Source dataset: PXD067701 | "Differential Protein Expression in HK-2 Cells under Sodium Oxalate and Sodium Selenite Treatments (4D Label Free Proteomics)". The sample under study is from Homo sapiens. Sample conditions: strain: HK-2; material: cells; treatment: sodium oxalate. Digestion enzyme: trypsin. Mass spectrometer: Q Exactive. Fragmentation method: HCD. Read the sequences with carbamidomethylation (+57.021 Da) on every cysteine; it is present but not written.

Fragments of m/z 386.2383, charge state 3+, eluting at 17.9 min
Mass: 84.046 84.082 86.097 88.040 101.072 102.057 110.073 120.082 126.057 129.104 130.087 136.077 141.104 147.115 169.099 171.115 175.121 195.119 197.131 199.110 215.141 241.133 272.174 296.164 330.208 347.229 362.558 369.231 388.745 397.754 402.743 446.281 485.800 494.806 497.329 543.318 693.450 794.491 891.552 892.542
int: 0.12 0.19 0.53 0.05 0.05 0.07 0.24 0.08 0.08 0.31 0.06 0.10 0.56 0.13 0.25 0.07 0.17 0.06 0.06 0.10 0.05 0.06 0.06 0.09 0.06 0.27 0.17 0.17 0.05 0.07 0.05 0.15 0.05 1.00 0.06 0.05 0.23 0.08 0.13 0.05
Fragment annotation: 84.082 [immonium K-NH3] | 141.104 [a2] | 169.099 [b2] | 171.115 [int PT-CO] | 175.121 [y1] | 197.131 [int PV] | 199.110 [int PT] | 272.174 [y2] | 296.164 [int PPT] | 330.208 [y9(3+)] | 347.229 [y6(2+)] | 362.558 [y10(3+)] | 369.231 [y3] | 388.745 [y7-H2O(2+)] | 397.754 [y7(2+)] | 446.281 [y8(2+)] | 485.800 [y9-H2O(2+)] | 494.806 [y9(2+)] | 497.329 [y4] | 693.450 [y6] | 794.491 [y7] | 891.552 [y8]
Candidate: APPPTPVKPPR (confidence 99%)
Modifications: none
Mass error: +14.4 ppm
Share of listed intensity explained: 65%
Cleavages seen: 9 of 10
From protein: Caveolae-associated protein 3 (CAVIN3, Q969G5)
Position in protein: 201-211
Protein's organism: Homo sapiens
Observed mass: 1155.693 Da
Specificity: one end was not made by the enzyme
Residues whose order the peaks leave open: P6-V7